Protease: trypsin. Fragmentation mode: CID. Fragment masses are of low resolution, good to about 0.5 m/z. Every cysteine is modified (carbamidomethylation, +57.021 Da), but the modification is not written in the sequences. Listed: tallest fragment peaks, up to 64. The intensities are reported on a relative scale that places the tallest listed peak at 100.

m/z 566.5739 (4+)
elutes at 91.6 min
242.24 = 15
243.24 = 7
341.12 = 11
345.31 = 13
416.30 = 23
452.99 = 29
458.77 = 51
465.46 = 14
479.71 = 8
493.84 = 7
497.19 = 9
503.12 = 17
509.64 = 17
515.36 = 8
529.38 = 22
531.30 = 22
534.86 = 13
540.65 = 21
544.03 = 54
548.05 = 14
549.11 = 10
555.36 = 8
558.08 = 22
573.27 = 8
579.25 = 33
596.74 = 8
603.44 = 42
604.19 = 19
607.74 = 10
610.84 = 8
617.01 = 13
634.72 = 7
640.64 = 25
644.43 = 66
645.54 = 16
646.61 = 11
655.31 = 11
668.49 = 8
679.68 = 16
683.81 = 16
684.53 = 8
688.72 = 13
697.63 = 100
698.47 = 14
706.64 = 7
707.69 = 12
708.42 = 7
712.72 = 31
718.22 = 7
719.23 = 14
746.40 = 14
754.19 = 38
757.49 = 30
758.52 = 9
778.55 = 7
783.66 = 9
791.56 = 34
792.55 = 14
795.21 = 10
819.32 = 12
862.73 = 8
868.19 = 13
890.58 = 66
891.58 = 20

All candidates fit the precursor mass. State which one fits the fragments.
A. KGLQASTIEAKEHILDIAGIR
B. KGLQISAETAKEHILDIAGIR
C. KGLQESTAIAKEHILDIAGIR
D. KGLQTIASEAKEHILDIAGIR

Best fit: B

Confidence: secure, 99%
What each peak is: 345.31 = y3; 416.30 = y4; 529.38 = y5; 644.43 = y6; 757.49 = y7; 668.49 = y12++; 719.23 = y13++; 479.71 = y13+++; 783.66 = y14++; 819.32 = y15++; 862.73 = y16++; 712.72 = y20+++; 697.63 = b13++; 754.19 = b14++; 868.19 = b16++; 579.25 = b16+++; 555.36 = b11-H2O++; 645.54 = y6 isotope; 758.52 = y7 isotope